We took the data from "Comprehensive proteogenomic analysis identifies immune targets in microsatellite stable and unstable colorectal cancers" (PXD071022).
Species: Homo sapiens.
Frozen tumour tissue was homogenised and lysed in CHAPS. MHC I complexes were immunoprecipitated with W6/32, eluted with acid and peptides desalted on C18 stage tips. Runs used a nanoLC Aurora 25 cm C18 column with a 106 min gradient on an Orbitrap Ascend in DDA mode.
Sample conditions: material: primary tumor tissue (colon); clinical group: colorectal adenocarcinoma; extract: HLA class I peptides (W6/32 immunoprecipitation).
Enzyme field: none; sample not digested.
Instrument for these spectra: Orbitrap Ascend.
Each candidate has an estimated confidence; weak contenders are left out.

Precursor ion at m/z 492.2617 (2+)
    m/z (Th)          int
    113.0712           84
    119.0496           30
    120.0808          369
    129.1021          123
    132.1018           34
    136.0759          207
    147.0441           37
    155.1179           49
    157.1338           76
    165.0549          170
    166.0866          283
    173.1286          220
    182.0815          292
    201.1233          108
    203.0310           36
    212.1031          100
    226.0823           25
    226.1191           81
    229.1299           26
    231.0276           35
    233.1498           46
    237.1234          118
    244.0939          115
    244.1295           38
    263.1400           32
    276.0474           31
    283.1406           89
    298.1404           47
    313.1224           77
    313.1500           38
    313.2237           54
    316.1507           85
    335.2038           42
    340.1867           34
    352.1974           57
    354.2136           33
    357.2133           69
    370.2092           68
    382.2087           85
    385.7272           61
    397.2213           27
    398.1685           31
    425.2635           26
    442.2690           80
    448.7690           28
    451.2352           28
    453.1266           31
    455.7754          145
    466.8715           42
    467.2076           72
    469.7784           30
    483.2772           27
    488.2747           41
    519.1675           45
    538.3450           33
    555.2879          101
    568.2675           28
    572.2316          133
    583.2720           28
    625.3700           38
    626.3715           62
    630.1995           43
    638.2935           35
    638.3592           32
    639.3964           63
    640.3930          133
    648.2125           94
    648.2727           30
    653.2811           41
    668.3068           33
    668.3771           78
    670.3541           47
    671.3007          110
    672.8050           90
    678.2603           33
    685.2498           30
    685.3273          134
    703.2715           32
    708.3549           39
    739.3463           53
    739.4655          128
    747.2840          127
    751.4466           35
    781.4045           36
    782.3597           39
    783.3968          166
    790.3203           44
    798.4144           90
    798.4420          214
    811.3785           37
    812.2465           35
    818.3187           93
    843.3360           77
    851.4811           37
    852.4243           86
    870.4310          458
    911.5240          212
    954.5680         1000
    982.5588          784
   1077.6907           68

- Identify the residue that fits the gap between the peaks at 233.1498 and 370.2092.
  Measured gap 137.0594 versus residue mass 137.0589: a match to histidine (H).

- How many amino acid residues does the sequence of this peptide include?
  The peptide has 9 residues.

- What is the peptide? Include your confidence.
  ISDLGQHTL (secure)

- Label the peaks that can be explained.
  y1 = 132.1018; y2 = 233.1498; y3 = 370.2092; y5 = 555.2879; y6 = 668.3771; y7 = 783.3968; y8 = 870.4310; b2 = 201.1233; b3 = 316.1507; b8 = 852.4243; y3-18 = 352.1974; b3-18 = 298.1404; a2 = 173.1286

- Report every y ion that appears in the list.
  y1, y2, y3, y5, y6, y7 and y8.

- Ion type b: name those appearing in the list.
  b2, b3 and b8.